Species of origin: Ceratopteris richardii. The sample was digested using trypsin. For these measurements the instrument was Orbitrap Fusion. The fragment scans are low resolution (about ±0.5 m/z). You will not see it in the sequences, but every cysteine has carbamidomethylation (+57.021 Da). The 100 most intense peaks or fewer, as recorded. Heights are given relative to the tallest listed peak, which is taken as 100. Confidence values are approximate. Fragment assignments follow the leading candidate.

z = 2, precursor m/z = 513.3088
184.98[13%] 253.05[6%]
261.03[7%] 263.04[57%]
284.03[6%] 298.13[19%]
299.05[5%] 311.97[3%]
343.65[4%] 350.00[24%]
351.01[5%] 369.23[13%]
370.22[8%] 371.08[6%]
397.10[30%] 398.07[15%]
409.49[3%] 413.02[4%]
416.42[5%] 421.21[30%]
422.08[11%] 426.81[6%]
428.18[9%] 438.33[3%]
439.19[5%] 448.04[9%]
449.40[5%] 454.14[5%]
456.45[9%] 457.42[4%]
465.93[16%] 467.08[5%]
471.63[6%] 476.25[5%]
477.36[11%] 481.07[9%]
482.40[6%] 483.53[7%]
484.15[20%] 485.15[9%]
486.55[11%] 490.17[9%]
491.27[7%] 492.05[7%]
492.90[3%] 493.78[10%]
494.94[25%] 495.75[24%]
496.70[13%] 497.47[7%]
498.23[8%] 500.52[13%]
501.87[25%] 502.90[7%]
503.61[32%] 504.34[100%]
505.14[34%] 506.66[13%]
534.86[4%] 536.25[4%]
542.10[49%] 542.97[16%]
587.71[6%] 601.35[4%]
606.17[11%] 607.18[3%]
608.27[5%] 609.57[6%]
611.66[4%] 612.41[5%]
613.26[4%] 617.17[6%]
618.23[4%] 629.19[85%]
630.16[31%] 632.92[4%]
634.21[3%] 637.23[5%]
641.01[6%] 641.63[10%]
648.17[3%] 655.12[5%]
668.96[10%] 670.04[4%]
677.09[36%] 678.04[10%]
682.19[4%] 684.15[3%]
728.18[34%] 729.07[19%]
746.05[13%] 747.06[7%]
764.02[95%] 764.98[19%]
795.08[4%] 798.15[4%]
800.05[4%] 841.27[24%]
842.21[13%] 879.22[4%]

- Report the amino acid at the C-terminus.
  R (arginine).

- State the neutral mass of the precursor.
  By the relation M = (m/z − 1.00728) × 2, M is 1024.603 Da.

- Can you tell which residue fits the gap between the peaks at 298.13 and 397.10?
  The residue matching the gap of 98.97 is valine (V), residue mass 99.07.

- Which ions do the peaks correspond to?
  184.98 b2
298.13 b3
369.23 a4
397.10 b4
421.21 y9^2
484.15 b5
504.34 p-H2O^2
542.10 y6
542.97 y6 isotope
629.19 y7
630.16 y7 isotope
634.21 b7-H2O
728.18 y8
729.07 y8 isotope
841.27 y9
842.21 y9 isotope

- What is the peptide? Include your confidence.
  IALVSPAGAAR
Certainty: 0.99
Runners-up: none

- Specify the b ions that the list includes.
  b2, b3, b4 and b5.

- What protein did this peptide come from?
  ATP-dependent Clp protease proteolytic subunit (KP509_22G057400, A0A8T2S5I8), residues 193 to 203.

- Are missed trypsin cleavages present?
  No, none.

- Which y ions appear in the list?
  y6, y7, y8 and y9.